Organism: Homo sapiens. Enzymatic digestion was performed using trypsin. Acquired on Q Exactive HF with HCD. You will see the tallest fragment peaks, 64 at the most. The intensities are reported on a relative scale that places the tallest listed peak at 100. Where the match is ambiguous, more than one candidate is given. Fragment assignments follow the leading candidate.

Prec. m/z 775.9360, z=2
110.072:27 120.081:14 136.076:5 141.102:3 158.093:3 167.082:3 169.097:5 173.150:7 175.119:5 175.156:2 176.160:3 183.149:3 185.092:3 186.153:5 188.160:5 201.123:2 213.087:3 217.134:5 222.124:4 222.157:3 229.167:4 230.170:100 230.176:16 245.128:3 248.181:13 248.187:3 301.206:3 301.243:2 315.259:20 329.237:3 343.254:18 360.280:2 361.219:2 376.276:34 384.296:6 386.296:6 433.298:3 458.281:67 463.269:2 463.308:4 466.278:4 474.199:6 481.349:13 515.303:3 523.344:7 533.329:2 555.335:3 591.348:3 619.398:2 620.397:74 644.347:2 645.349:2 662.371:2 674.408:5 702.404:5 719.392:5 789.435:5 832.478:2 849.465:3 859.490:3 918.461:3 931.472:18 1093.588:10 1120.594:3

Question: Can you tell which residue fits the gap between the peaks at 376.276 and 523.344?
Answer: Spacing 147.068 -> phenylalanine (F), residue mass 147.068.

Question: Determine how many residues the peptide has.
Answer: The peptide is 10 residues long.

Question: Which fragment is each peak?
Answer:
120.08,F immonium
185.09,internal DP-28
213.09,internal DP
217.13,internal PF-28
230.17,cleaved tag
245.13,internal PF
315.26,a(1)
343.25,b(1)
376.28,y(1)
458.28,b(2)
474.20,internal PFGGD
523.34,y(2)
555.34,b(3)
620.40,y(3)
674.41,a(4)
702.40,b(4)
849.47,y(6)
931.47,b(7)
1093.59,y(8)

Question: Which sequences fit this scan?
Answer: (+229.16)-IDPFGGDPFK(+229.16)
Assignment confidence: 0.99
Close rivals: none close

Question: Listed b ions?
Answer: b1, b2, b3, b4 and b7.

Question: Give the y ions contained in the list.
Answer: y1, y2, y3, y6 and y8.

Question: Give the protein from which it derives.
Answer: Epidermal growth factor receptor substrate 15 (EPS15, P42566), residues 639 to 648.